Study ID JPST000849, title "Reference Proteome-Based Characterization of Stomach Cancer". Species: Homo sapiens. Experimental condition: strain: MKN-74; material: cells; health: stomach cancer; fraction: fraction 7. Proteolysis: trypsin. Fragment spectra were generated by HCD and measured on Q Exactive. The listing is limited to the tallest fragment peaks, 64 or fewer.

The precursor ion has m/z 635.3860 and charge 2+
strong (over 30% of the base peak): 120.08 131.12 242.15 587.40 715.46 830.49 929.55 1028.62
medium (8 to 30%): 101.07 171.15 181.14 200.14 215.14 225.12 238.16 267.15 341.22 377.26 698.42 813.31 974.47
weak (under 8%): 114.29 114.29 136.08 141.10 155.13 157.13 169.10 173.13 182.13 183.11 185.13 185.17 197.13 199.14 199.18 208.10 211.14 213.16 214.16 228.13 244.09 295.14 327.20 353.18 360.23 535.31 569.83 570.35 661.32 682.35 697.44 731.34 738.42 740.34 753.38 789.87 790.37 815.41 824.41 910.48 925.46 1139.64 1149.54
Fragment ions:
242.15  b2
1028.62  y9
929.55  y8
587.40  y5
715.46  y6
830.49  y7
341.22  b3
225.12  b2-NH3
377.26  y3
171.15  internal VV-CO
101.07  imm(Q)
698.42  y6-NH3
200.14  internal QV-CO
181.14  y1
228.13  internal QV
199.14  internal VV
327.20  internal QVV
360.23  y3-NH3
197.13  internal PV
214.16  a2
569.83  y10-H2O++
211.14  internal PL
244.09  internal DQ
Leading candidate: LQVVDQPLPVR[+6.0201]
Chance of being right: 0.99
Modified residues: a heavy SILAC label on R11; Chemical formula: C51[13C]6H98N16O16; Calculated mass: 1268.7548 Da; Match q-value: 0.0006; Protein match: Fatty acid synthase (FASN, P49327); Location: 374-384; Species: Homo sapiens; Stretches of unproven order: L1-Q2, P7-L8, P9-V10